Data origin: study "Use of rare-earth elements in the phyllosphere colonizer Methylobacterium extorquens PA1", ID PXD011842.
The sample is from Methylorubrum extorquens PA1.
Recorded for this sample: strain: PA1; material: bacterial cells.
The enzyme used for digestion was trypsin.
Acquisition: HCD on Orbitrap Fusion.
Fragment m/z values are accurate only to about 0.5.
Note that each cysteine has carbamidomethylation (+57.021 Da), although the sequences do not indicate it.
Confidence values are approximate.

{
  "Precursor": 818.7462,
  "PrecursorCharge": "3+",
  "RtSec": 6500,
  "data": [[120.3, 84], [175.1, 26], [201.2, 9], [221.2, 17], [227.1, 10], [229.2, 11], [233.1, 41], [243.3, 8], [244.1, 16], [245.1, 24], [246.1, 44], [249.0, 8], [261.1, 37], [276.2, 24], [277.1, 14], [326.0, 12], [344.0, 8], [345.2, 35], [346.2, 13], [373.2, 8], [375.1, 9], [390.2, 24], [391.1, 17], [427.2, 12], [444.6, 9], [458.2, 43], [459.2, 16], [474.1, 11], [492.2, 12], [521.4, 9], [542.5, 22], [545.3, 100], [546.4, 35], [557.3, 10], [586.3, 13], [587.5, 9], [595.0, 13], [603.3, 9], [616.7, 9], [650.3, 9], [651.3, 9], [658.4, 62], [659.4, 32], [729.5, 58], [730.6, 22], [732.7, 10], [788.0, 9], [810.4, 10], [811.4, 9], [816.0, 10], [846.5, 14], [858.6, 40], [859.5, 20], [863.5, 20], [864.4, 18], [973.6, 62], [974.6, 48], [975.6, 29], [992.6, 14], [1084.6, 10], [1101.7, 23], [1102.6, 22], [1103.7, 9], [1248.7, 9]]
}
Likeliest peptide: LFEMENVELTFQDEALSLVAR (confident)
PTMs: none
Elemental formula: C109H172N26O36S
Matched intensity: 67%
Cleavages seen: 16 of 20
Protein: ATP-dependent Clp protease ATP-binding subunit ClpX (clpX, A9W5F6)
Taxon: Methylorubrum extorquens
Precursor neutral mass: 2453.217 Da
Order not shown by the fragments: L1-F2, N6-E8, L9-T10
What each peak is:
175.1 y1
246.1 y2
345.2 y3
458.2 y4
545.3 y5
658.4 y6
729.5 y7
858.6 y8
973.6 y9
1101.7 y10
1248.7 y11
261.1 b2
390.2 b3
521.4 b4
650.3 b5
992.6 b8
229.2 y2-NH3
595.0 b10-H2O^2
233.1 a2
863.5 b14^2 or b7
120.3 imm F
459.2 y4+i
546.4 y5+i
659.4 y6+i
730.6 y7+i
859.5 y8+i
974.6 y9+i